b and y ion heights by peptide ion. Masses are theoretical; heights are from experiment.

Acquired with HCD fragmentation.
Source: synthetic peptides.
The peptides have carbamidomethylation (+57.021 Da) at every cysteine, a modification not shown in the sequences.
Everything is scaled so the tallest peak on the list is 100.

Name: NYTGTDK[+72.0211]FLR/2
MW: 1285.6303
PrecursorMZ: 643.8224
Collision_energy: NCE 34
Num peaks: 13
175.1190 21 y(1)+
278.1135 18 b(2)+
288.2030 7 y(2)+
379.1612 5 b(3)+
426.2347 1 y(6)++
435.2714 10 y(3)+
505.2693 2 y(8)++
635.3875 26 y(4)+
750.4145 14 y(5)+
851.4622 13 y(6)+
908.4836 73 y(7)+
1009.5313 100 y(8)+
1172.5946 2 y(9)+

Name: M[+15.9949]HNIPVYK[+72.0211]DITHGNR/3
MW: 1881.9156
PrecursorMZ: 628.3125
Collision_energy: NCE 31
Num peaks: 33
175.1190 100 y(1)+
200.0759 4 b(3)++
285.1016 27 b(2)+
289.1619 9 y(2)+
292.6486 2 y(5)++
305.1443 12 b(5)++
346.1833 54 y(3)+
349.1906 9 y(6)++
399.1445 44 b(3)+
436.2102 4 b(7)++
483.2422 39 y(4)+
506.7621 2 y(8)++
512.2286 46 b(4)+
536.2682 8 b(8)++
584.2899 43 y(5)+
588.2938 24 y(9)++
609.2814 7 b(5)+
637.8280 6 y(10)++
686.3544 73 y(11)++
697.3740 37 y(6)+
700.8476 3 b(11)++
708.3497 16 b(6)+
742.8964 10 y(12)++
769.3770 7 b(12)++
812.4009 78 y(7)+
871.4131 6 b(7)+
1012.5170 29 y(8)+
1071.5292 1 b(8)+
1175.5803 21 y(9)+
1186.5562 3 b(9)+
1274.6488 12 y(10)+
1299.6401 3 b(10)+
1371.7015 17 y(11)+

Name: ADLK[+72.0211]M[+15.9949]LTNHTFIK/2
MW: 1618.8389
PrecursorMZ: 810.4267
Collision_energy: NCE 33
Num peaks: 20
147.1128 100 y(1)+
187.0713 11 b(2)+
260.1969 44 y(2)+
300.1554 29 b(3)+
407.2653 32 y(3)+
500.2715 39 b(4)+
508.3130 31 y(4)+
645.3719 45 y(5)+
647.3069 17 b(5)+
660.8527 47 y(10)++
717.3947 12 y(11)++
759.4148 35 y(6)+
760.3909 12 b(6)+
860.4625 86 y(7)+
973.5466 91 y(8)+
1112.5405 26 b(9)+
1120.5819 90 y(9)+
1213.5881 17 b(10)+
1320.6980 24 y(10)+
1360.6566 19 b(11)+

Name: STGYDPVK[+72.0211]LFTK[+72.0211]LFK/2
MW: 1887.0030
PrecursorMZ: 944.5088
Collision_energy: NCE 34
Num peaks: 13
147.1128 60 y(1)+
189.0870 40 b(2)+
294.1812 43 y(2)+
407.2653 17 y(3)+
409.1718 16 b(4)+
607.3813 34 y(4)+
682.9130 23 y(10)++
708.4291 44 y(5)+
855.4974 65 y(6)+
968.5815 100 y(7)+
1168.6976 59 y(8)+
1364.8188 90 y(10)+
1479.8457 26 y(11)+

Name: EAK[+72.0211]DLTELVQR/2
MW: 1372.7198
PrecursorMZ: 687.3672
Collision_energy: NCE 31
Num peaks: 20
175.1190 49 y(1)+
303.1775 34 y(2)+
373.2138 2 y(6)++
401.2031 27 b(3)+
402.2459 30 y(3)+
430.2058 7 b(7)++
487.2693 40 y(8)++
515.3300 33 y(4)+
516.2300 3 b(4)+
536.2820 1 b(9)++
587.3273 12 y(9)++
629.3141 1 b(5)+
644.3726 53 y(5)+
745.4203 78 y(6)+
858.5043 65 y(7)+
972.4884 1 b(8)+
973.5313 100 y(8)+
1071.5569 1 b(9)+
1173.6473 21 y(9)+
1244.6844 1 y(10)+